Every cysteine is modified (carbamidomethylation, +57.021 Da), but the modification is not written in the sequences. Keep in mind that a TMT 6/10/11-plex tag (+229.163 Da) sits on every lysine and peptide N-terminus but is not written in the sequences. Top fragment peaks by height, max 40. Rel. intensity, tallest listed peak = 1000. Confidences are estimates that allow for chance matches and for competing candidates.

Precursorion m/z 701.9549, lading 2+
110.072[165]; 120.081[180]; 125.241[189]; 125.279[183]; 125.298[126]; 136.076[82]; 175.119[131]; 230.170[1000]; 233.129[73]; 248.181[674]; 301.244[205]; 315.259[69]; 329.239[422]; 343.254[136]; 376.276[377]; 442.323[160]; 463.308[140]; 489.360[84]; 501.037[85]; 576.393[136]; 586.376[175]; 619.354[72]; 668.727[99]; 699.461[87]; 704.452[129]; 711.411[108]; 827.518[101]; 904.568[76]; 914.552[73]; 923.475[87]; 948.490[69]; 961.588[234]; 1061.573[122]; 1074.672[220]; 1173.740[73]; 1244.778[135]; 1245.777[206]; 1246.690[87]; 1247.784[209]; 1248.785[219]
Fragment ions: 230.170 = cleaved tag, 329.239 = b1+, 376.276 = y1+, 961.588 = y7+, 1074.672 = y8+, 301.244 = a1+, 586.376 = b4+, 442.323 = b2+, 576.393 = y3+, 704.452 = y4+, 827.518 = b6+, 699.461 = b5+, 489.360 = y2+, 904.568 = y6+, 914.552 = b7+
Call: VIGSIQSLK, 0.99
Mass error: -0.6 ppm
Matched intensity: 48%
Backbone bonds with an ion: 8 of 8
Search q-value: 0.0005
Measured neutral mass: 1401.895 Da
Residues the ladder does not order: none

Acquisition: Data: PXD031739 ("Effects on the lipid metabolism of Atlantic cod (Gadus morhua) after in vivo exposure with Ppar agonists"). Sample origin: Gadus morhua. Recorded for this sample: material: liver. Digest: trypsin. Spectra were acquired by HCD fragmentation; the instrument was Q Exactive.